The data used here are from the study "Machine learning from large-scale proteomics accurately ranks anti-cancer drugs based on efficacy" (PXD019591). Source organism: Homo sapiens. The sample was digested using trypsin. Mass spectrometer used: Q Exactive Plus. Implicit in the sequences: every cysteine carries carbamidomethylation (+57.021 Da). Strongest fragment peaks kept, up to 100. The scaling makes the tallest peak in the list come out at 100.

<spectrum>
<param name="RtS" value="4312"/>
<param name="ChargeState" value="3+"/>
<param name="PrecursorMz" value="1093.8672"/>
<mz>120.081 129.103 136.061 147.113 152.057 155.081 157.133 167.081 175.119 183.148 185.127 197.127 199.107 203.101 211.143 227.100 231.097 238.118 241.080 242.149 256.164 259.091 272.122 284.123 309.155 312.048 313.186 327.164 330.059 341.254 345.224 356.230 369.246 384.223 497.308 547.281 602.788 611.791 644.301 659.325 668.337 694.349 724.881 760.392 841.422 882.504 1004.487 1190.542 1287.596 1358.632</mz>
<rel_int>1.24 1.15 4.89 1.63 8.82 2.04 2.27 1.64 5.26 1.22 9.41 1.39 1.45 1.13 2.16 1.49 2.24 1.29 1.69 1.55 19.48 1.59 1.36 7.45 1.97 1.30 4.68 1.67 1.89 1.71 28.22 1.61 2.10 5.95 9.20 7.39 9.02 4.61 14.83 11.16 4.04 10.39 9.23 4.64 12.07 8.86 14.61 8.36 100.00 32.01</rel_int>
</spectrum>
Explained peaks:
175.119	y1
345.224	y3
547.281	y5
694.349	y6
841.422	y7
1004.487	y8
1190.542	y10
1287.596	y11
644.301	y11^2+
1358.632	y12
185.127	b2
256.164	b3
369.246	b4
497.308	b6
157.133	a2
341.254	a4
155.081	int(PG)
203.101	int(TT)
231.097	int(TE)
242.149	int(ALG)
284.123	int(PGE)
313.186	int(ALGA)
120.081	immonium F
Best hit: ALALGASTVM(+15.99)M(+15.99)GSLLAATTEAPGEYFFSDGIR, highly likely
Modified residues: oxidation on M10 and oxidation on M11 | Elemental formula: C144H227N35O48S2 | Precursor mass error: -1.3 ppm | Matched intensity: 75% | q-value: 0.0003